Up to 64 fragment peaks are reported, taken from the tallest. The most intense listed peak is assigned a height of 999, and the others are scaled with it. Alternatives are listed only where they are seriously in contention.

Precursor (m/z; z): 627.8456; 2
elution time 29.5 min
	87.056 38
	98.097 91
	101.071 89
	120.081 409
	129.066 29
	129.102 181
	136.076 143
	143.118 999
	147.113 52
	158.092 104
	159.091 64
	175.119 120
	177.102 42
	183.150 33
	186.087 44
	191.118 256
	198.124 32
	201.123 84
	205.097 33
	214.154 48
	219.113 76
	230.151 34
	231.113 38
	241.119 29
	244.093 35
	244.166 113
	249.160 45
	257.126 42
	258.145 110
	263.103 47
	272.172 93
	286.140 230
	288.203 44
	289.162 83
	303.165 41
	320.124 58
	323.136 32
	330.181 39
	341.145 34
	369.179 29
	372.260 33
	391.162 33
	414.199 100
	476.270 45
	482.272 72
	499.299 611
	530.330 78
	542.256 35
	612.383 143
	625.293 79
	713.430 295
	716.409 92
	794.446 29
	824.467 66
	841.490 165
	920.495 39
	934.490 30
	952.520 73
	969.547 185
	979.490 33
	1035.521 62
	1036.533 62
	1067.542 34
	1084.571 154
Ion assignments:
Imm-Q	101.071
a1	143.118
y1-NH3	158.092
y1	175.119
int(DQ)	244.093
int(QQ)	257.126
a2	258.145
b2	286.140
y3	289.162
b3	414.199
y9-H2O(2+)	476.270
y5-NH3	482.272
y5	499.299
b4	542.256
y6	612.383
b5-H2O	625.293
y7	713.430
y8-NH3	824.467
y8	841.490
y9-NH3	952.520
y9	969.547
y10-NH3	1067.542
y10	1084.571
ID: (cam)-LDQQTLPLGGR [85%]
Elemental formula: C53H91N17O18 | Theoretical neutral mass: 1253.6728 Da | Matched intensity: 58% | From protein: RNA-binding protein 10 (RBM10, P98175) | Location: 253-263 | Observed mass: 1253.677 Da | Order not fixed by the main ion series: P7-L8

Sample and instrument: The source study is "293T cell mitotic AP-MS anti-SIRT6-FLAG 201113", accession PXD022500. Sample source (organism): Homo sapiens. Paclitaxel-arrested 293T cells lysed, anti-FLAG immunoprecipitation, SDS-PAGE, in-gel tryptic digestion; nano-LC C18 120 min gradient, Q Exactive HF-X DDA, ion trap CID MS/MS; Sequest HT/Proteome Discoverer and SAINT scoring. Experimental condition: strain: HEK293T; material: cells; treatment: paclitaxel (mitotic arrest); time: mitosis; medium: DMEM with 10% fetal bovine serum; extract: anti-FLAG immunoprecipitation, in-gel digest. Enzyme: trypsin. Spectra were acquired by HCD fragmentation.